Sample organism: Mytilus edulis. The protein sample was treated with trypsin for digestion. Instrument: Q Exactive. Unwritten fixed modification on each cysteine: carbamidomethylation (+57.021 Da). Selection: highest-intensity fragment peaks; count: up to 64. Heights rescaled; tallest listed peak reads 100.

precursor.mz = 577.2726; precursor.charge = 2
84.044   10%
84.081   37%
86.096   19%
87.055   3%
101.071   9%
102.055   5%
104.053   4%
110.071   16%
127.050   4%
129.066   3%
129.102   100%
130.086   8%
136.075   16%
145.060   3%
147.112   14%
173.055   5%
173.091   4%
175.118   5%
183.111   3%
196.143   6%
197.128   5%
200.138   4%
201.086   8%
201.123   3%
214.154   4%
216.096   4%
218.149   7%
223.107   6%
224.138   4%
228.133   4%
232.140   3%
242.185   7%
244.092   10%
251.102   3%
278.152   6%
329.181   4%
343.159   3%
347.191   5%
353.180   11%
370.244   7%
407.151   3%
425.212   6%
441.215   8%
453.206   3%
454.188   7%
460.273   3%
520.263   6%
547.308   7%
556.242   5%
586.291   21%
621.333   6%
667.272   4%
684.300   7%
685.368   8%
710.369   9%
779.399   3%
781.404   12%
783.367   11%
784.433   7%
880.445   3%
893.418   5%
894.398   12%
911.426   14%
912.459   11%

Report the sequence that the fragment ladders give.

Precursor m/z 577.2726, charge 2+, neutral mass 1152.531 Da.

y-ion ladder, read starting at the C-terminus, from H2O plus a proton (19.018):
y1 147.112: +128.094 = K
y2 218.149: +71.037 = A
y3 347.191: +129.042 = E
y4 460.273: +113.082 = L/I
y5 547.308: +87.035 = S
y6 710.369: +163.061 = Y
y7 781.404: +71.035 = A
Mass difference, last y ion to MH+: 372.13 = residues left unassigned

b ions in order from the N-terminus, measured from a proton (1.007):
b2 173.055: +172.048 = maybe D + G; order not shown
b3 244.092: +71.037 = A

b 244.092 plus y 781.404 differs from the neutral mass plus two protons by 129.05 = E

Combined: [gap 172.048]AEAYSLEAK. These steps give only the mass of each gap. L stands for leucine or isoleucine, which have the same mass.

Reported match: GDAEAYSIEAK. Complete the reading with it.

- GD: calculated 172.048, observed 172.048
Peptide mass: 1152.530 Da (calculated).

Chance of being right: 0.99
Identified fragments: y1 = 147.112; y2 = 218.149; y3 = 347.191; y4 = 460.273; y5 = 547.308; y6 = 710.369; y7 = 781.404; b2 = 173.055; b3 = 244.092; y1-H2O = 129.102; y1-NH3 = 130.086; y2-H2O = 200.138; y2-NH3 = 201.123; y3-H2O = 329.181; y8-NH3 = 893.418; a2 = 145.060; a3 = 216.096; imm(E-H2O) = 84.044; imm(K-NH3) = 84.081; imm(L/I) = 86.096; imm(E) = 102.055; imm(Y) = 136.075
Probably mixed in: LKQVQDYMK/2 at m/z 576.81, with b2 = 242.185; y2 = 278.152; b3 = 370.244; y3 = 441.215; y4 = 556.242; y5 = 684.300; y6 = 783.367; y7 = 911.426